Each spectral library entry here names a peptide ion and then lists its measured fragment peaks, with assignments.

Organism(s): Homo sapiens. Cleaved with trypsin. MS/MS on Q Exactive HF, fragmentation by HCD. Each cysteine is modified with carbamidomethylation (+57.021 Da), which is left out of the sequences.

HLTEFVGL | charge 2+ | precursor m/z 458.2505
101.071	67	?
110.072	412	Imm-H
120.081	999	Imm-F
129.103	111	?
132.102	619	y(1)
136.076	489	?
143.118	650	?
156.180	55	?
159.092	93	?
166.087	62	?
171.113	75	y(2)-18
175.072	84	?
175.745	63	?
176.619	66	?
182.374	60	?
186.608	56	?
189.123	599	y(2)
212.552	108	?
212.564	61	?
212.578	63	?
212.596	77	?
213.160	86	?
223.156	236	a(2)
232.716	69	?
251.150	420	b(2)
263.639	60	?
300.681	76	?
328.421	64	?
481.241	268	b(4)
520.619	65	?
533.055	75	?
600.310	101	a(5)
628.308	257	b(5)
664.312	75	?
680.281	80	?
Conf.: 0.98

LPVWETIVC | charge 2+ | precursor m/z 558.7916
101.838	24	?
101.936	21	?
104.053	30	?
105.346	20	?
108.686	22	?
116.017	53	?
120.081	93	?
123.130	21	?
129.102	24	?
132.102	49	?
133.032	26	?
133.043	257	Imm-C(cam)
143.118	24	?
147.633	23	?
150.058	173	?
155.113	20	?
159.076	39	?
159.092	53	Imm-W
159.127	27	?
162.022	274	?
169.302	23	?
173.128	130	?
179.049	999	y(1)
183.149	80	a(2)
183.269	24	?
185.163	25	?
192.318	23	?
197.128	40	?
201.123	42	?
211.144	34	b(2)
211.902	21	?
213.086	23	?
270.146	33	?
278.117	154	y(2)
280.166	49	?
304.202	26	?
304.219	38	?
310.211	36	b(3)
316.129	37	?
383.206	43	internal PVW
386.204	26	?
391.597	22	?
399.166	53	?
430.662	21	?
441.191	21	?
469.182	26	?
512.251	128	internal PVWE
513.246	27	?
527.648	22	?
539.237	21	?
581.282	26	?
595.288	105	?
599.296	34	?
625.338	45	b(5)
641.667	24	?
708.368	163	b(6)-18
726.381	32	b(6)
764.887	22	?
1096.520	26	?
Conf.: 0.99

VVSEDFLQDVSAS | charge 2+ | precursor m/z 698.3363
101.072	78	Imm-Q
106.051	236	y(1)
110.072	85	?
120.082	295	Imm-F
131.082	500	?
134.951	43	?
136.076	74	?
159.076	899	y(2)-18
166.087	98	?
169.097	70	internal VS-18
171.149	999	a(2)
177.087	342	y(2)
187.109	289	internal VS
189.088	45	internal SE-28
197.128	45	?
199.144	581	b(2)
210.662	173	?
210.674	150	?
215.104	69	internal DV
217.082	76	internal SE
235.108	197	internal DF-28
242.150	177	internal LQ
244.094	296	internal QD
246.108	336	y(3)-18
263.103	101	internal DF
264.120	107	y(3)
281.114	48	?
284.125	190	internal DVS-18
292.129	426	?
299.254	44	?
302.136	60	internal DVS
304.223	50	?
323.469	46	?
332.110	228	internal SED
343.163	74	internal QDV
355.162	77	?
357.178	199	internal LQD
362.171	92	?
370.181	44	?
370.766	44	?
376.188	57	internal DFL
377.220	65	?
378.980	40	?
395.158	48	?
405.213	65	?
427.200	99	?
444.225	56	?
451.185	75	?
461.168	93	?
479.177	113	internal SEDF
504.249	82	internal DFLQ
515.259	56	?
530.246	70	b(5)
560.238	101	?
578.247	72	?
592.261	88	?
673.320	113	?
677.317	187	b(6)
689.010	62	?
691.331	105	?
700.395	80	?
881.207	48	?
1033.486	103	b(9)
1338.769	55	?
Conf.: 0.99

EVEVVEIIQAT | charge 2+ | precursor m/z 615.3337
101.072	267	Imm-Q
102.055	452	a(1)
110.072	225	?
117.246	129	?
120.066	462	y(1)
120.081	710	?
122.367	116	?
129.102	132	?
130.050	120	?
131.423	135	?
136.076	463	?
139.429	100	?
143.118	147	?
155.071	151	?
166.087	479	?
169.134	530	?
173.092	279	y(2)-18
173.129	161	?
182.081	485	?
183.113	571	?
191.103	168	y(2)
198.594	108	?
200.104	115	?
201.123	999	a(2)
211.108	265	b(2)-18
217.138	195	?
227.176	139	?
229.118	793	b(2)
242.150	545	?
243.134	156	?
251.103	970	?
251.691	120	?
260.086	125	?
260.271	105	?
279.098	473	?
284.124	162	?
301.150	134	y(3)-18
312.156	137	?
328.187	248	internal VEV
340.151	546	b(3)-18
342.203	190	internal VEI
358.161	521	b(3)
371.189	118	?
371.230	162	?
428.216	132	?
439.219	281	b(4)-18
445.255	152	?
457.230	259	b(4)
480.982	112	?
544.326	179	?
556.299	148	b(5)
570.315	179	?
685.341	271	b(6)
984.483	482	?
Conf.: 0.99